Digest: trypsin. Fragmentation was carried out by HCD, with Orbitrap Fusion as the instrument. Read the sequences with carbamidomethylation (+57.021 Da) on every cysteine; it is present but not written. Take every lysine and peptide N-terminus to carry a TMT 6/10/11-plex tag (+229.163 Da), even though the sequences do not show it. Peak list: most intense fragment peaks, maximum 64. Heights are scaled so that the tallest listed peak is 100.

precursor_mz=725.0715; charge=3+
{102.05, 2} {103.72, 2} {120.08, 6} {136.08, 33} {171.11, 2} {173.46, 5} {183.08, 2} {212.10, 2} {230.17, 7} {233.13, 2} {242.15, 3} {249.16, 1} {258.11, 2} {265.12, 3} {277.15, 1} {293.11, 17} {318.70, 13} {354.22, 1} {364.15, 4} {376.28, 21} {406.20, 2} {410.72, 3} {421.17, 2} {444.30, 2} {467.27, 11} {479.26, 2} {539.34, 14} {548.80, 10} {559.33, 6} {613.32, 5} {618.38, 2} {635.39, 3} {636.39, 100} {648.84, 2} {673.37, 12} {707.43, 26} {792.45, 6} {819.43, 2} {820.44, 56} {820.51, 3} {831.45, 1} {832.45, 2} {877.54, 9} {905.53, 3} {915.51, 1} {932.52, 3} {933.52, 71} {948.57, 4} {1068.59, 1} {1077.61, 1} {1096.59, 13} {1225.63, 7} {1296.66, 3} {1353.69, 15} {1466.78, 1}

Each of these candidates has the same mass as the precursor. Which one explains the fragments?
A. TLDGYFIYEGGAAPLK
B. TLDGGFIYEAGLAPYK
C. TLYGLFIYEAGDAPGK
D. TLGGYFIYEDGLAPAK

B - TLDGGFIYEAGLAPYK. Matching the b and y ions to the spectrum gives 3 for A, 20 for B, 2 for C and 2 for D.

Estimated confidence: firm
Identified fragments:
102.05  Imm-E
120.08  Imm-F
136.08  Imm-Y
171.11  int(GL)
230.17  tag ion
242.15  int(AGL)
249.16  int(IY-CO)
258.11  int(EAG)
265.12  int(YE-CO)
277.15  int(IY)
293.11  int(YE)
318.70  y3++
354.22  y4++
364.15  int(YEA)
376.28  y1
406.20  int(IYE)
421.17  int(YEAG)
444.30  b2
539.34  y2
559.33  b3
618.38  y3-H2O
636.39  y3
673.37  b5
707.43  y4
792.45  a6
820.44  b6
820.51  y5
877.54  y6
905.53  a7
915.51  b7-H2O
933.52  b7
948.57  y7
1068.59  a8
1077.61  y8
1096.59  b8
1225.63  b9
1296.66  b10
1353.69  b11
1466.78  b12